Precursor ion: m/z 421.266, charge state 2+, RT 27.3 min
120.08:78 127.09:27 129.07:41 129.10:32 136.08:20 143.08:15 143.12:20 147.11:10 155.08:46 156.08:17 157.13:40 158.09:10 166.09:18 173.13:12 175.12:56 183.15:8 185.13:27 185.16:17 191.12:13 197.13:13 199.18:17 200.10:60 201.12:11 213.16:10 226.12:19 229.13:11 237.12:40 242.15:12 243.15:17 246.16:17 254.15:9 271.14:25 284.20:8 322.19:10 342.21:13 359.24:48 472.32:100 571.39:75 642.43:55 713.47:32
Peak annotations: 472.32 (y4) | 571.39 (y5) | 200.10 (b3) | 175.12 (y1) | 642.43 (y6) | 359.24 (y3) | 129.07 (b2) | 157.13 (int. LA-CO) | 713.47 (y7) | 185.13 (int. LA) | 271.14 (b4) | 243.15 (a4) | 246.16 (y2) | 185.16 (int. VL-CO) | 143.08 (int. AA) | 342.21 (y3-NH3) | 242.15 (int. AAV) | 229.13 (y2-NH3) | 158.09 (y1-NH3) | 213.16 (int. VL) | 284.20 (int. AVL)
Best match: GAAAVLLAR
Reliability: secure
Formula: C37H68N12O10
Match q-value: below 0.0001
Cleavage: one end was not made by the enzyme

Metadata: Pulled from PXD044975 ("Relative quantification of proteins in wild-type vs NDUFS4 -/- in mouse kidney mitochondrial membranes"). The sample was taken from Mus musculus. Recorded for this sample: material: kidney mitochondrial membranes; genotype: wild type; health: healthy; time: age 4-5 weeks. The protein sample was treated with trypsin for digestion. Data were collected with HCD fragmentation on Q Exactive HF.